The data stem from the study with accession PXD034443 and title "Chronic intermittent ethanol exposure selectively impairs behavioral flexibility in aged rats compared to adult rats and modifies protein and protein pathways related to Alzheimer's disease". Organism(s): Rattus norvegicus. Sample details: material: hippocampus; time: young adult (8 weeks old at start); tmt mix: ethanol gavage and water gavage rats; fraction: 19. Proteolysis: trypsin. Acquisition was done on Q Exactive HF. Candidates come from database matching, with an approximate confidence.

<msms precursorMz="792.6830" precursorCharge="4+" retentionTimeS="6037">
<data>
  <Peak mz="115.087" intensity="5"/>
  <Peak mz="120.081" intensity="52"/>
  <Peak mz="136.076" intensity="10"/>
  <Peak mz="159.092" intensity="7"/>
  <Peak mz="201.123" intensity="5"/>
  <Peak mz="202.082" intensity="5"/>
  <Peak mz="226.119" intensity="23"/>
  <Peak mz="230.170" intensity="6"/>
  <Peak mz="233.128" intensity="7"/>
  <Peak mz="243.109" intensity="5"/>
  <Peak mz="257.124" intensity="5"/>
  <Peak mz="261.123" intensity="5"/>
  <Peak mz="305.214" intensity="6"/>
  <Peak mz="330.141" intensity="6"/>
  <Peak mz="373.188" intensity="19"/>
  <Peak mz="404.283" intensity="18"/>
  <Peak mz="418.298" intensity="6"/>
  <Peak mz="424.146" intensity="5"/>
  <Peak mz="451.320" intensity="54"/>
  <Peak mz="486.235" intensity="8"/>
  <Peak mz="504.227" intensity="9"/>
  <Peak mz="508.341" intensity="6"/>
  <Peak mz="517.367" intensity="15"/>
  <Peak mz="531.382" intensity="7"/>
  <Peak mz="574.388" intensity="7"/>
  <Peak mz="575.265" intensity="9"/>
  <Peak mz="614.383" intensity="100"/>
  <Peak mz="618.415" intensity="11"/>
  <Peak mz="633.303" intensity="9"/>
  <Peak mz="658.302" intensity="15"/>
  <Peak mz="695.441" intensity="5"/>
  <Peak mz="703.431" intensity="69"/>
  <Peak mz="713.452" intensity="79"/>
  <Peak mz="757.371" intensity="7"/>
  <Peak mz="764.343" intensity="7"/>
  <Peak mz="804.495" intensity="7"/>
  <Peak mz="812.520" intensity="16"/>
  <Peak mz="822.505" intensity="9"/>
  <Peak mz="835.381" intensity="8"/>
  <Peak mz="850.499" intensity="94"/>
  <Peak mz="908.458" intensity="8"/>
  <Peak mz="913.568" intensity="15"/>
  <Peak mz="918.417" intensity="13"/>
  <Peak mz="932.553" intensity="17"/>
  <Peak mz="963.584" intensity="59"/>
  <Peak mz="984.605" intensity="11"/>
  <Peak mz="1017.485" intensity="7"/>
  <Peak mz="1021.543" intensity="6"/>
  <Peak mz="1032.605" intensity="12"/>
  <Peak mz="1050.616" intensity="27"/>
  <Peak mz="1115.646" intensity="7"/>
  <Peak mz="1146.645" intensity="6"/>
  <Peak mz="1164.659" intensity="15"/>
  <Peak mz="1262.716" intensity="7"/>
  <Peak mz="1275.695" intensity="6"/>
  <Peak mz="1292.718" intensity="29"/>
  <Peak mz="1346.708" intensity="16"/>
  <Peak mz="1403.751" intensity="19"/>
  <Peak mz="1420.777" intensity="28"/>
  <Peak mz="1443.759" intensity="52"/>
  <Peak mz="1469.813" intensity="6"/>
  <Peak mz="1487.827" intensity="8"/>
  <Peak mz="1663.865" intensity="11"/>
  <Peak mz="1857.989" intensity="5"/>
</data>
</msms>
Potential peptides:
* (tmtpro)-VIGEFLSNQQPYPQFMATVVYK(tmtpro) (confidence 99%)
Modifications: a TMTpro tag on the N-terminus and a TMTpro tag on K22 | Error: +0.2 ppm | Matched intensity: 81% | Cleavages seen: 19 of 21 | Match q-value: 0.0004 | Species: Rattus norvegicus | Observed mass: 3166.703 Da | Stretches of unproven order: P11-Y12, P13-Q14
Interpreted peaks: 120.081 = imm(F) | 136.076 = imm(Y) | 201.123 = int. LS | 202.082 = int. SN | 226.119 = int. QP | 233.128 = int. PY-CO | 243.109 = int. NQ | 257.124 = int. QQ | 261.123 = int. PY | 305.214 = tag ion | 330.141 = int. SNQ | 373.188 = int. PQF | 404.283 = b1 | 451.320 = y1 | 486.235 = int. QPYP | 504.227 = int. PQFM | 517.367 = b2 | 574.388 = b3 | 575.265 = int. PQFMA | 614.383 = y2 | 633.303 = int. PYPQF | 695.441 = y3-H2O | 703.431 = b4 | 713.452 = y3 | 764.343 = int. PYPQFM | 812.520 = y4 | 822.505 = a5 | 850.499 = b5 | 913.568 = y5 | 963.584 = b6 | 984.605 = y6 | 1032.605 = b7-H2O | 1050.616 = b7 | 1115.646 = y7 | 1146.645 = b8-H2O | 1164.659 = b8 | 1262.716 = y8 | 1275.695 = b9-NH3 | 1292.718 = b9 | 1403.751 = b10-NH3 | 1420.777 = b10 | 1469.813 = y10-H2O | 1487.827 = y10 | 1663.865 = b12-NH3 | 1857.989 = y13-H2O